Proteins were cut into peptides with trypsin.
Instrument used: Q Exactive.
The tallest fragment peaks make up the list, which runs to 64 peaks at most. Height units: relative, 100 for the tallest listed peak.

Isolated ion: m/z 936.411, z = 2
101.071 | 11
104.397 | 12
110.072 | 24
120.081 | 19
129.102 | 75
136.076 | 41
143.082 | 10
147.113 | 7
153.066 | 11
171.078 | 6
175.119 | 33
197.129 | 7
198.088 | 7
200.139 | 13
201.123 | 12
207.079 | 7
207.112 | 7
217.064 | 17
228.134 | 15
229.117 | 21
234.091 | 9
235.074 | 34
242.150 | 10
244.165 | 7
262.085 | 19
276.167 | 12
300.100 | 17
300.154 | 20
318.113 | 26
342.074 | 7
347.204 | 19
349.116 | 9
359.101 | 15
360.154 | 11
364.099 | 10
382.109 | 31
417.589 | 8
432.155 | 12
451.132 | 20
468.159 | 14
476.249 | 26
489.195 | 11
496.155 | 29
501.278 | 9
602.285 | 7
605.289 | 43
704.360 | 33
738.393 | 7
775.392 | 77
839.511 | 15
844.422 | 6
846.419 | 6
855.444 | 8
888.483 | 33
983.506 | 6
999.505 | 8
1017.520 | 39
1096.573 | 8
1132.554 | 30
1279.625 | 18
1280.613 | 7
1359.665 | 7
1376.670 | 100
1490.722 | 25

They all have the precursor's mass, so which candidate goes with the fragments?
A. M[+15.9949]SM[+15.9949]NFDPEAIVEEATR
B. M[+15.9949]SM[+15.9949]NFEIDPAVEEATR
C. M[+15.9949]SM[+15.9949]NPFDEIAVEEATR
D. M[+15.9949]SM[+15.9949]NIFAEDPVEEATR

Best fit: C
Matched b and y ions stand at 13 for A, 12 for B, 16 for C and 11 for D.

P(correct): 0.99
Assigned peaks:
immonium F	120.081
b2-CH4SO	171.078
y1	175.119
int. VE-CO	201.123
a2	207.079
b2-H2O	217.064
int. VE	229.117
int. M[+15.9949]N-CO	234.091
b2	235.074
int. M[+15.9949]N	262.085
y2	276.167
int. AVE	300.154
b3-CH4SO	318.113
y3	347.204
int. SM[+15.9949]N	349.116
int. PFD	360.154
b3-H2O	364.099
b3	382.109
b4-CH4SO	432.155
a4	468.159
y4	476.249
int. PFDE	489.195
b4	496.155
int. PFDEI	602.285
y5	605.289
y6	704.360
y7	775.392
y8	888.483
y9-H2O	999.505
y9	1017.520
y10	1132.554
y11	1279.625
y12-NH3	1359.665
y12	1376.670
y13	1490.722